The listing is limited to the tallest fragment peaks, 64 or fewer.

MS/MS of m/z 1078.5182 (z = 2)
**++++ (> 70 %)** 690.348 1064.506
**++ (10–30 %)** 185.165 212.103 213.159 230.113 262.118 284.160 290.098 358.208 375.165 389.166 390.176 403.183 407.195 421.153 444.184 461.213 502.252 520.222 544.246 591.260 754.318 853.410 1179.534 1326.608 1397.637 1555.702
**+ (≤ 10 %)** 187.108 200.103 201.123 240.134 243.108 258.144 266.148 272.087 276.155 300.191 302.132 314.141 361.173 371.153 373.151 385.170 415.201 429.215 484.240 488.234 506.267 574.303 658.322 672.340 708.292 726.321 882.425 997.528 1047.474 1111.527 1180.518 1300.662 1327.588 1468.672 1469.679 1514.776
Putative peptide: VLSSDVSAAFDPNYPSVMEK
P(correct): 0.99
PTMs: none; Molecular formula: C95H146N22O33S; Intensity explained: 69%; Backbone bonds with an ion: 14 of 19
Assigned peaks: a2 (185.165), int(VS) (187.108), int(LS) (201.123), int(PN) (212.103), b2 (213.159), int(SAA) (230.113), y2-H2O (258.144), int(PSV-H2O) (266.148), int(SSD-H2O) (272.087), y2 (276.155), int(PSV) (284.160), int(SSD) (290.098), b3 (300.191), int(SDV) (302.132), int(PNY) (375.165), int(SSDV) (389.166), int(LSSD) (403.183), y3 (407.195), int(PSVM) (415.201), b5-H2O (484.240), b5 (502.252), y4 (506.267), int(PSVME) (544.246), int(PNYPSV) (658.322), y6-H2O (672.340), y6 (690.348), y13-NH3++ (726.321), y7 (853.410), y9-NH3 (1047.474), y9 (1064.506), y10 (1179.534), y11 (1326.608), y12 (1397.637), y13 (1468.672), y13 13C (1469.679), y14 (1555.702)

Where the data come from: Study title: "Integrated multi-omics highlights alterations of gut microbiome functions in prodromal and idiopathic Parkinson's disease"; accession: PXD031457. Sample conditions: organism: human gut metagenome; material: feces. Digestion was done with trypsin. The mass spectrometer was Q Exactive HF.